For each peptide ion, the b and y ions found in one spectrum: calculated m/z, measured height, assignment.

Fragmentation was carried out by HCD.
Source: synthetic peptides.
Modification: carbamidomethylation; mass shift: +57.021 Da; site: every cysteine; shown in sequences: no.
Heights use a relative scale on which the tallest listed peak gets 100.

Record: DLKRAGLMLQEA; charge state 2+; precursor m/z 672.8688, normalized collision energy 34
219.098 ... 13 (y2)
229.118 ... 43 (b2)
347.156 ... 20 (y3)
357.213 ... 27 (b3)
377.732 ... 9 (b7^2)
499.794 ... 35 (b9^2)
513.314 ... 20 (b4)
558.813 ... 9 (y10^2)
563.824 ... 43 (b10^2)
584.352 ... 11 (b5)
628.345 ... 29 (b11^2)
641.373 ... 16 (b6)
754.457 ... 45 (b7)
885.497 ... 100 (b8)
988.524 ... 13 (y9)
998.582 ... 89 (b9)
1126.640 ... 44 (b10)

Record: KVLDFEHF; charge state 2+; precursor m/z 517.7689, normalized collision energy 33
166.086 ... 6 (y1)
228.171 ... 13 (b2)
303.145 ... 96 (y2)
341.255 ... 4 (b3)
432.188 ... 16 (y3)
435.229 ... 11 (b7^2)
456.282 ... 6 (b4)
579.256 ... 26 (y4)
603.350 ... 3 (b5)
694.283 ... 31 (y5)
732.393 ... 23 (b6)
807.367 ... 100 (y6)
869.452 ... 6 (b7)
906.436 ... 53 (y7)